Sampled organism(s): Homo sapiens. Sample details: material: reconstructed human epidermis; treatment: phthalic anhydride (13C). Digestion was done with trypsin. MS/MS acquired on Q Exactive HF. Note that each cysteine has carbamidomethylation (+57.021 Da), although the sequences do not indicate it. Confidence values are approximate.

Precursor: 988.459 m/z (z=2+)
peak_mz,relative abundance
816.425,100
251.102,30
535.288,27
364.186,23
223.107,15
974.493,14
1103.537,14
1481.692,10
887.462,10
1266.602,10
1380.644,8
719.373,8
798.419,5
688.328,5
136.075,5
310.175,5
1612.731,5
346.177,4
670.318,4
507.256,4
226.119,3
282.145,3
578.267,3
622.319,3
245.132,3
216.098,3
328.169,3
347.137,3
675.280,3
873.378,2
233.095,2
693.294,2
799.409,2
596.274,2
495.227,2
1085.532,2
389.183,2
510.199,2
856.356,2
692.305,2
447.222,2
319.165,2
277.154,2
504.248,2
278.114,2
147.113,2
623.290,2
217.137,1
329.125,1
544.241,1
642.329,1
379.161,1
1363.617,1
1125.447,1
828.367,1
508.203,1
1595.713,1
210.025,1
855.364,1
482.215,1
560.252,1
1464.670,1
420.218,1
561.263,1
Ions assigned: 147.11 y1+ +K, 310.18 y2+ +Y, 535.29 y4+ +PQ, 622.32 y5+ +S, 719.37 y6+ +P, 816.43 y7+ +P, 887.46 y8+ +A, 974.49 y9+ +S, 1103.54 y10+ +E, 1266.60 y11+ +Y, 1380.64 y12+ +N, 1481.69 y13+ +T, 1612.73 y14+ +M, 251.10 b2+ +SY, 364.19 b3+ +L, 495.23 b4+ +M, 596.27 b5+ +T, 873.38 b7+ +NY, 798.42 y7-H2O+, 1085.53 y10-H2O+, 1363.62 y12-NH3+, 1464.67 y13-NH3+, 1595.71 y14-NH3+, 233.10 b2-H2O+, 346.18 b3-H2O+, 578.27 b5-H2O+, 692.31 b6-H2O+, 693.29 b6-NH3+, 855.36 b7-H2O+, 856.36 b7-NH3+, 223.11 a2+, 216.10 internal TN, 217.14 internal LM-CO, 226.12 internal PQ, 245.13 internal LM, 277.15 internal YL, 278.11 internal NY, 282.15 internal PPS, 329.13 internal MTN-H2O, 347.14 internal MTN, 379.16 internal TNY, 389.18 internal PQY, 507.26 internal PPSPQ, 508.20 internal TNYE, 510.20 internal MTNY, 670.32 internal PPSPQY, 136.08 immonium Y
First choice: SYLMTNYESAPPSPQYK
P(correct): 99%
Elemental formula: C89H130N20O29S; Explained intensity: 92%; Backbone bonds with an ion: 14 of 16; Protein match: Gamma-glutamylcyclotransferase (GGCT, O75223); Protein positions: 124-140; Order taken from the database: S1-Y2, P14-Q15